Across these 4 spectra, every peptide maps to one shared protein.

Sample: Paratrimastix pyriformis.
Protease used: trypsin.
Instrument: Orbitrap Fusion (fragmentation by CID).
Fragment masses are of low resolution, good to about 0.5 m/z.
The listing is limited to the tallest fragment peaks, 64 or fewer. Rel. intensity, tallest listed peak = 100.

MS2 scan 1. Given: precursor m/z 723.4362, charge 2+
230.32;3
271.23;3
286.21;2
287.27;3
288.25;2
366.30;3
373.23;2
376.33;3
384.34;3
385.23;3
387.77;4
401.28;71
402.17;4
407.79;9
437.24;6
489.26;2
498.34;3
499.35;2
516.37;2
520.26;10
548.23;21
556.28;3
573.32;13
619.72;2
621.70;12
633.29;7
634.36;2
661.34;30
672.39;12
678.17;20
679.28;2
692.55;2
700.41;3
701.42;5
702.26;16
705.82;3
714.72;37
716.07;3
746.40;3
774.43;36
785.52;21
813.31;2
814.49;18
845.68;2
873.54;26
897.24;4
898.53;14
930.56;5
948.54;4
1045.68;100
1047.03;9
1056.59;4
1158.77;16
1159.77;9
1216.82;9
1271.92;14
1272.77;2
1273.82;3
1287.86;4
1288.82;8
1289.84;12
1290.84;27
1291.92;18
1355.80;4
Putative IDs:
1) (tmt)-GNFILVGDLIR: almost certain
Fragment matches: 271.23 (y2-NH3), 288.25 (y2), 373.23 (a2), 401.28 (y3 or b2), 498.34 (y4-H2O), 516.37 (y4), 520.26 (a3), 548.23 (b3), 556.28 (y5-NH3), 573.32 (y5), 633.29 (a4), 661.34 (b4), 672.39 (y6), 714.72 (parent-H2O²⁺), 774.43 (b5), 785.52 (y7), 873.54 (b6), 898.53 (y8), 930.56 (b7), 1045.68 (y9), 1158.77 (b9), 1271.92 (b10), 1272.77 (b10 13C)

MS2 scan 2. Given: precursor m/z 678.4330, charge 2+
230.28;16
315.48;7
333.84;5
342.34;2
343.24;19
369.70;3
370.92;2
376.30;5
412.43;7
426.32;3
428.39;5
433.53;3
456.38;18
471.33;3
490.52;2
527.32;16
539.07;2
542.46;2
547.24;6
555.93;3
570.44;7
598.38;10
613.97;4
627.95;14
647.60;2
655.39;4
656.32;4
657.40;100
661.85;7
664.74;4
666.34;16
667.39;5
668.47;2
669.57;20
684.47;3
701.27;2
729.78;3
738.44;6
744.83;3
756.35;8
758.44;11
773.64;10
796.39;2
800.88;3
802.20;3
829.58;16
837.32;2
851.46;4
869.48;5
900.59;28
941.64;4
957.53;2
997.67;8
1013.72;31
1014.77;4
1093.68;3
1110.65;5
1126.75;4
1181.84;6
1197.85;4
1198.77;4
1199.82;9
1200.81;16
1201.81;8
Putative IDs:
1) (tmt)-LIAAGTLQLAR: almost certain
Fragment matches: 343.24 (b1), 428.39 (a2), 456.38 (b2), 527.32 (b3), 570.44 (a4), 598.38 (b4), 655.39 (b5), 669.57 (parent-H2O²⁺), 684.47 (y6-NH3), 738.44 (b6-H2O), 756.35 (b6), 758.44 (y7), 829.58 (y8), 851.46 (b7-H2O), 869.48 (b7), 900.59 (y9), 997.67 (b8), 1013.72 (y10), 1014.77 (y10 13C), 1093.68 (b9-NH3), 1110.65 (b9), 1181.84 (b10)

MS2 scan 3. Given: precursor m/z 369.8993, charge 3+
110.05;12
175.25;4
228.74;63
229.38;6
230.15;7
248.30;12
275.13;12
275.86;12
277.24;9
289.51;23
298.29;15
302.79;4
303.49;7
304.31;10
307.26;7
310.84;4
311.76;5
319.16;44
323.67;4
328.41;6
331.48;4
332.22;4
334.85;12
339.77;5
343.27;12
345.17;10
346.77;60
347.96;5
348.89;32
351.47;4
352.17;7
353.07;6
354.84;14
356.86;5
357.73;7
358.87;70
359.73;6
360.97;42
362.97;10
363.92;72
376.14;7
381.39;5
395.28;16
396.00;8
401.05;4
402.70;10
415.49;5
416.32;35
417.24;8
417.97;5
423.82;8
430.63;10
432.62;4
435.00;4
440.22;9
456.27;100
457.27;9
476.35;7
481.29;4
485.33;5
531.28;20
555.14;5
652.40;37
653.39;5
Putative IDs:
1) (tmt)-IIPVHGSR: almost certain
Fragment matches: 110.05 (H immonium), 175.25 (y1), 228.74 (y4²⁺), 319.16 (y3), 343.27 (b1), 363.92 (parent-H2O³⁺), 395.28 (b5²⁺), 423.82 (b6²⁺), 456.27 (y4), 457.27 (y4 13C), 652.40 (y6), 653.39 (y6 13C)

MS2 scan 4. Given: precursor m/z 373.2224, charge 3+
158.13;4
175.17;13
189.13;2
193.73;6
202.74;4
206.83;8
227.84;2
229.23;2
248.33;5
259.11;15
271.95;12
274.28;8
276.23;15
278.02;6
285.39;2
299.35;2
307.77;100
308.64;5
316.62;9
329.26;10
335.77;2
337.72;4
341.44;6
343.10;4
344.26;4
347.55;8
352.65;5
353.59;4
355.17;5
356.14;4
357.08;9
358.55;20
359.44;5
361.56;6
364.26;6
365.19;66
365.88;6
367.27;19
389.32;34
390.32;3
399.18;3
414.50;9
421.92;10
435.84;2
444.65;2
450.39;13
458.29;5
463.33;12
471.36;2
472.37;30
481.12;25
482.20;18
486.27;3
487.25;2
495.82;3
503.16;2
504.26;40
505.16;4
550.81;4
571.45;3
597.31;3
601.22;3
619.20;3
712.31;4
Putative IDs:
1) (tmt)-RIDDLTR: almost certain
Fragment matches: 175.17 (y1), 259.11 (y2-NH3), 276.23 (y2), 307.77 (b3²⁺), 365.19 (b4²⁺), 389.32 (y3), 390.32 (y3 13C), 421.92 (b5²⁺), 463.33 (b6-H2O²⁺), 472.37 (b6²⁺), 504.26 (y4), 505.16 (y4 13C)

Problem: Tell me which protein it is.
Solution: DNA damage-binding protein 1 (PAPYR_6140, A0ABQ8UL21).

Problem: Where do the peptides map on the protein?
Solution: IIPVHGSR (139-146), LIAAGTLQLAR (498-508), GNFILVGDLIR (967-977), RIDDLTR (1167-1173).

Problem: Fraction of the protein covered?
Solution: Out of 1175 residues, 37; that is 3%.